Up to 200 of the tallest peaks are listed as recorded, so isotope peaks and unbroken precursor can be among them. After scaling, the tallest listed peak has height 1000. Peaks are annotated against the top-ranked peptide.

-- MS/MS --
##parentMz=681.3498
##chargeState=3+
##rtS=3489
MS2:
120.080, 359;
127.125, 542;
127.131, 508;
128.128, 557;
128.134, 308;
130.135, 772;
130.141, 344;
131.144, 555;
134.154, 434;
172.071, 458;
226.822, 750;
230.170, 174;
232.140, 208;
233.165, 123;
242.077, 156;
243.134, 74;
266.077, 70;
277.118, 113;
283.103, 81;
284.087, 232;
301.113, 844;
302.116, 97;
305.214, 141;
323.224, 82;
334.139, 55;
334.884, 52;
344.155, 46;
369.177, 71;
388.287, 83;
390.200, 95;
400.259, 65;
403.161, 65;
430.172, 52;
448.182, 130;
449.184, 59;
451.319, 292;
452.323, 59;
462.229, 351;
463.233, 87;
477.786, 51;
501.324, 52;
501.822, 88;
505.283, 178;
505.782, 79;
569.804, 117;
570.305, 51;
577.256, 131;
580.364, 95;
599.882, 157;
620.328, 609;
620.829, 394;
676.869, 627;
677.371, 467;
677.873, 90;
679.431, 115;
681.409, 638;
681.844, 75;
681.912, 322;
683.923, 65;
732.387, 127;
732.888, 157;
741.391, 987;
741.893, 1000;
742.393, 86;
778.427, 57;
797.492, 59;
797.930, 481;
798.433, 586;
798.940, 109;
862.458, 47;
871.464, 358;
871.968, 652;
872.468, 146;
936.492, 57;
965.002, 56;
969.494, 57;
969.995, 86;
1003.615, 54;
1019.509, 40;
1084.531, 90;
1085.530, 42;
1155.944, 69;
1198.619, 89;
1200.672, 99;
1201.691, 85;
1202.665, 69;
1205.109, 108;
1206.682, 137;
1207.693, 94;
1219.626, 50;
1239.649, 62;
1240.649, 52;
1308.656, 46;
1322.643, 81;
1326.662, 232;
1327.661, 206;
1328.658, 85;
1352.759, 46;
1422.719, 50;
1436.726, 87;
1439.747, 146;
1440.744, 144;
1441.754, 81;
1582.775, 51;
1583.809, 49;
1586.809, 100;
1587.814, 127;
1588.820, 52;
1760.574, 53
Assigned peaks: 232.14 = y2+ +GR; 462.23 = y4+ +TE; 577.26 = y5+ +D; 505.28 = y6++ +K(tmtpro); 569.80 = y7++ +E; 1239.65 = y8+ +T; 620.33 = y8++; 676.87 = y9++ +I; 741.39 = y10++ +E; 797.93 = y11++ +I; 871.46 = y12++ +F; 172.07 = b2+ +NG; 301.11 = b3+ +E; 448.18 = b4+ +F; 344.16 = y3-NH3+; 732.39 = y10-H2O++; 862.46 = y12-H2O++; 283.10 = b3-H2O+; 284.09 = b3-NH3+; 430.17 = b4-H2O+; 243.13 = int IE; 277.12 = int EF; 334.14 = int GEF; 390.20 = int EFI; 778.43 = int TEK(tmtpro)D; 120.08 = imm F; 305.21 = cleaved tag; 127.13 = reporter ion; 127.13 = reporter ion; 128.13 = reporter ion; 128.13 = reporter ion; 130.14 = reporter ion; 130.14 = reporter ion; 131.14 = reporter ion; 134.15 = reporter ion; 302.12 = b3+ isotope; 449.18 = b4+ isotope; 463.23 = y4+ isotope; 505.78 = y6++ isotope; 570.31 = y7++ isotope; 620.83 = y8++ isotope; 677.37 = y9++ isotope; 677.87 = y9++ 2nd isotope; 732.89 = y10-H2O++ isotope; 741.89 = y10++ isotope; 742.39 = y10++ 2nd isotope; 798.43 = y11++ isotope; 798.94 = y11++ 2nd isotope; 871.97 = y12++ isotope; 872.47 = y12++ 2nd isotope; 1240.65 = y8+ isotope
Leading candidate: NGEFIEITEK(tmtpro)DTEGR
Certainty: secure
Other candidates: none found
PTMs: a TMTpro tag on K10
Calculated monoisotopic mass: 2041.0289 Da
Share of listed intensity explained: 69%
Cleavages seen: 11 of 14
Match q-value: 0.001
Order taken from the database: N1-G2, T12-E13, G14-R15

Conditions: The peptides come from proteins digested with trypsin. Instrument | Orbitrap Fusion Lumos.